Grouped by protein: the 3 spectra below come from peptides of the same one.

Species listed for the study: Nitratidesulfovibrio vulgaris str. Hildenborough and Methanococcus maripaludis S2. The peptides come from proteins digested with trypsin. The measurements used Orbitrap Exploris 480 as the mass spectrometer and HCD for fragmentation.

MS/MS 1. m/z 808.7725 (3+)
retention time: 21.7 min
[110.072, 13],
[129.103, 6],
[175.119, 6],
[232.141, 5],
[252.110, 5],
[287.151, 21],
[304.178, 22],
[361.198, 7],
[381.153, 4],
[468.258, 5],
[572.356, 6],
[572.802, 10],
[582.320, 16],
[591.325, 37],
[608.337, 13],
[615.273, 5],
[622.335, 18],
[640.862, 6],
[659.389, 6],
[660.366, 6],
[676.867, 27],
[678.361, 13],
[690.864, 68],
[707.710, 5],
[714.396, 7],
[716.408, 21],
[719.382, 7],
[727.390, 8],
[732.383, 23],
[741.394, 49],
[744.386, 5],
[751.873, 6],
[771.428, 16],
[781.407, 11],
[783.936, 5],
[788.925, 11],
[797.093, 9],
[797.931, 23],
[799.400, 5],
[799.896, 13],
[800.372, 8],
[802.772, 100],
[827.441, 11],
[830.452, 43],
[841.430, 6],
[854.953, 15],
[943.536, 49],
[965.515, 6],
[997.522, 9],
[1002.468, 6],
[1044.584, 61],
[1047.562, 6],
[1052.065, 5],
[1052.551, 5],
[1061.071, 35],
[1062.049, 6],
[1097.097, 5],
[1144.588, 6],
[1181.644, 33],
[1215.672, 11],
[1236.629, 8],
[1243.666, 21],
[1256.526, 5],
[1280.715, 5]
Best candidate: FRPAGGGKPEFVHTLNGSGLAVGR
How sure: 99%
Peak identities:
mz,ion
175.12,y1
232.14,y2
572.36,y6
659.39,y7
716.41,y8
830.45,y9
943.54,y10
1044.58,y11
1181.64,y12
591.33,y12^2
1280.72,y13
640.86,y13^2
714.40,y14^2
827.44,y16^2
1061.07,y22^2
707.71,y22^3
304.18,b2
771.43,b8
997.52,b10
1144.59,b11
572.80,b11^2
1243.67,b12
622.34,b12^2
690.86,b13^2
741.39,b14^2
797.93,b15^2
854.95,b16^2
1047.56,b21^2
1097.10,b22^2
582.32,y12-H2O^2
1052.07,y22-H2O^2
1052.55,y22-NH3^2
287.15,b2-NH3
732.38,b14-H2O^2
788.93,b15-H2O^2
1215.67,a12
802.77,p-H2O^3
468.26,internal-PAGGGK
110.07,Imm-H
Apparently also in the isolation window: GGHEGDVTGEVSFVAR/2 at m/z 808.89, with b3 252.11, b4 381.15, y9 965.52, y12 1236.63

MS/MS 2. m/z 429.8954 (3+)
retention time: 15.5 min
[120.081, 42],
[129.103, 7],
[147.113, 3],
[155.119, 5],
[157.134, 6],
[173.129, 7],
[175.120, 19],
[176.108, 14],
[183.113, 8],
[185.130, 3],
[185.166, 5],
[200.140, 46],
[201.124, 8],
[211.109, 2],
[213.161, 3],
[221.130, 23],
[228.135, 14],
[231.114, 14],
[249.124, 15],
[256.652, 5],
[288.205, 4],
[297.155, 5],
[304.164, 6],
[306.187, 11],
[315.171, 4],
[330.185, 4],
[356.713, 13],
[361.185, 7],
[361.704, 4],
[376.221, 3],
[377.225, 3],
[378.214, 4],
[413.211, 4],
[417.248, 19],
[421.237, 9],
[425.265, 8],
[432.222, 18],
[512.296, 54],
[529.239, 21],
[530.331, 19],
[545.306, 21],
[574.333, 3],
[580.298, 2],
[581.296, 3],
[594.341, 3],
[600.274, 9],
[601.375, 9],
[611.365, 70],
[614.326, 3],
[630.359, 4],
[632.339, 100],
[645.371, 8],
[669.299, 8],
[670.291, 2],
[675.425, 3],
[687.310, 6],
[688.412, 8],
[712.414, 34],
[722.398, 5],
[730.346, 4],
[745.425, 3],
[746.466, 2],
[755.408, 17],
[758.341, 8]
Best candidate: RAGEDASALIER
How sure: 99%
Peak identities:
mz,ion
175.12,y1
304.16,y2
417.25,y3
530.33,y4
601.38,y5
688.41,y6
529.24,b5
600.27,b6
687.31,b7
758.34,b8
669.30,b7-H2O
670.29,b7-NH3
Apparently also in the isolation window: NLSLAGER/2 at m/z 430.24, with b2 228.14, y3 361.19, y4 432.22, y5 545.31, y6 632.34, y7 745.43

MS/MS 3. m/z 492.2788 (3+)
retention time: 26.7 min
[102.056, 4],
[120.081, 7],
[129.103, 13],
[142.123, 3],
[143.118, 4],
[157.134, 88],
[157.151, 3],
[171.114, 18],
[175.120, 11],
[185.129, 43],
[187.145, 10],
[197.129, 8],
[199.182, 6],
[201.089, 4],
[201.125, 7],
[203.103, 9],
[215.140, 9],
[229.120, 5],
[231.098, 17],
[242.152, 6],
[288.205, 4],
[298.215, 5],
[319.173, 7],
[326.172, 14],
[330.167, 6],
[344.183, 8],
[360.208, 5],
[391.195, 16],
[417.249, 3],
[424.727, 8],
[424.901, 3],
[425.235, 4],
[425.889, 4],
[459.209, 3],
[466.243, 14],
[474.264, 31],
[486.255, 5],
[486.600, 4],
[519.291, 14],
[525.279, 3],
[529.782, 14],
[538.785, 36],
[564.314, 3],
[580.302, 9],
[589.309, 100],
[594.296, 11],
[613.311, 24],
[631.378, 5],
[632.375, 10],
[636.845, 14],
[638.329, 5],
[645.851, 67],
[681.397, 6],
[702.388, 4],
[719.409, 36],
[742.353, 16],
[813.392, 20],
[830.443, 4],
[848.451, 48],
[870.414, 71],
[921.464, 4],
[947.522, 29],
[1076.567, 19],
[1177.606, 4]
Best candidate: ALLTEVESLKSER
How sure: 99%
Peak identities:
mz,ion
175.12,y1
391.20,y3
519.29,y4
632.38,y5
719.41,y6
360.21,y6^2
848.45,y7
424.73,y7^2
947.52,y8
474.26,y8^2
1076.57,y9
538.79,y9^2
1177.61,y10
589.31,y10^2
645.85,y11^2
702.39,y12^2
185.13,b2
298.22,b3
830.44,y7-H2O
529.78,y9-H2O^2
580.30,y10-H2O^2
636.85,y11-H2O^2
157.13,a2
486.60,p-NH3^3
187.15,internal-LT-CO
197.13,internal-LT-H2O
201.13,internal-SL
203.10,internal-TE-CO
215.14,internal-LT
229.12,internal-EV
231.10,internal-TE
326.17,internal-LTE-H2O
330.17,internal-TEV
344.18,internal-LTE
459.21,internal-TEVE
102.06,Imm-E
Apparently also in the isolation window: IGAEFFGSR/2 at m/z 492.26, with b2 171.11, b3 242.15, y3 319.17, y4 466.24, y5 613.31, y6 742.35, y7 813.39, y8 870.41

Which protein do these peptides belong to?
Serine--tRNA ligase (serS, Q72FH6, Nitratidesulfovibrio vulgaris).

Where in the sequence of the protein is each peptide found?
ALLTEVESLKSER (39-51), RAGEDASALIER (63-74), FRPAGGGKPEFVHTLNGSGLAVGR (367-390).

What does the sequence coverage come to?
12% (49 of 424 residues).